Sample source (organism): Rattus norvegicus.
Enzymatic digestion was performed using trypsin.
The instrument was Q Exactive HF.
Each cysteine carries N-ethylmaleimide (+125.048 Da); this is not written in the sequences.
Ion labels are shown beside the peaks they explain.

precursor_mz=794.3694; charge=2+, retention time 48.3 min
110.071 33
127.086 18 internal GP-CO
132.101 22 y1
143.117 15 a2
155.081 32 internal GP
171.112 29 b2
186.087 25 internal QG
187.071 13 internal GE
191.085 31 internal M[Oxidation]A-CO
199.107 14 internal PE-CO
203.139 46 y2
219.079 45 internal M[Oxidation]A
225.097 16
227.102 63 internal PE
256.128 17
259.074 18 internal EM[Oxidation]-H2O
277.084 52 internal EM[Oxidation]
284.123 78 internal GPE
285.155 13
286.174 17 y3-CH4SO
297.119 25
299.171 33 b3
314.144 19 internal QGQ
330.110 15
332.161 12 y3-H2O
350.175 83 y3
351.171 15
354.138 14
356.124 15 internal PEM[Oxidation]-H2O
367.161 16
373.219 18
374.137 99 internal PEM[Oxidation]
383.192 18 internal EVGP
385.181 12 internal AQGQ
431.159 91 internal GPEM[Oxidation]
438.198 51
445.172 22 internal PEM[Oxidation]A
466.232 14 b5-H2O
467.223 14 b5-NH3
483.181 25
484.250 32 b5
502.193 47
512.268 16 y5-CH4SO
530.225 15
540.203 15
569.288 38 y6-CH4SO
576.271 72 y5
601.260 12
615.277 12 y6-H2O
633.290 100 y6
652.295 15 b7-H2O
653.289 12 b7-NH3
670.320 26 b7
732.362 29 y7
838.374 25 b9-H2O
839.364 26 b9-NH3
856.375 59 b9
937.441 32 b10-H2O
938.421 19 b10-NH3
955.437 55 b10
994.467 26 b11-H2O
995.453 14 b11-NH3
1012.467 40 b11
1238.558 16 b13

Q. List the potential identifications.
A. VAQGQGEGEVGPEM[Oxidation]AL - 0.99

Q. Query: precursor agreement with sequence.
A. The error is -0.2 ppm, given a calculated m/z of 794.3696.